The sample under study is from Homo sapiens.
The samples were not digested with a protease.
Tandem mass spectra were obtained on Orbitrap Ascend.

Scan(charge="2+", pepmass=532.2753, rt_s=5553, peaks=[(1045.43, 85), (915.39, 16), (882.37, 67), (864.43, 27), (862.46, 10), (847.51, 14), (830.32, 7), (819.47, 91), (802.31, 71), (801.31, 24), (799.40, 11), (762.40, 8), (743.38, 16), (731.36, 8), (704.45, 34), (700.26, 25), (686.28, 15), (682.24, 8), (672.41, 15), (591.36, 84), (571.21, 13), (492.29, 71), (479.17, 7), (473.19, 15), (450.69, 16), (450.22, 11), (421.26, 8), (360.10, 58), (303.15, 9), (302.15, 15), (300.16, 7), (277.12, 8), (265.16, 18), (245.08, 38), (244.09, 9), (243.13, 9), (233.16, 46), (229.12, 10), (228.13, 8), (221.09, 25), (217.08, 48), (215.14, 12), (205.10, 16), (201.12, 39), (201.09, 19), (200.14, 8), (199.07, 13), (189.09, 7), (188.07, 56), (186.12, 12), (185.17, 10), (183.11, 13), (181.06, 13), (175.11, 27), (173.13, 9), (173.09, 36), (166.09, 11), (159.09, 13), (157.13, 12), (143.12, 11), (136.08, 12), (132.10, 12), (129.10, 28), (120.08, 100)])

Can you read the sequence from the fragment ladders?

Precursor (2+) at m/z 532.2753: neutral mass 1062.536 Da.

Beginning at water plus a proton (19.018), read the y ions from the C-terminus:
y1 166.09: +147.07 = F
y3 421.26: +255.17 = maybe R + V; order not shown
y4 492.29: +71.03 = A
y5 591.36: +99.07 = V
y6 704.45: +113.09 = L/I
y7 819.47: +115.02 = D
Between the last y ion and the whole peptide (MH+): 244.07 = maybe D + E, or M(+15.99) + P; order not shown

b series, reading in from the N-terminus, initial value a proton (1.007):
b2 245.08: +244.07 = maybe D + E, or M(+15.99) + P; order not shown
b3 360.10: +115.02 = D
b4 473.19: +113.09 = L/I
b? 799.40: +326.21 = a gap (residues unknown)
Whole peptide (MH+, less water) minus the last b ion: 246.13 = maybe F + V; order not shown

Joining the ladders at b 799.40 and y 421.26: 156.11 = R
Joining the ladders at b 799.40 and y 166.09: 99.06 = V

Combined: [244.07 Da]DLVARVF. These steps give only the mass of each gap. L = Leu or Ile.

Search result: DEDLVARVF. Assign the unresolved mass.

244.07: DE, 244.070 by calculation
Peptide mass: 1062.535 Da (calculated).

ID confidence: very strong
Peak annotations: y1 = 166.09; y3 = 421.26; y4 = 492.29; y5 = 591.36; y6 = 704.45; y7 = 819.47; b2 = 245.08; b3 = 360.10; b4 = 473.19; b7 = 799.40; a2 = 217.08; Imm-F = 120.08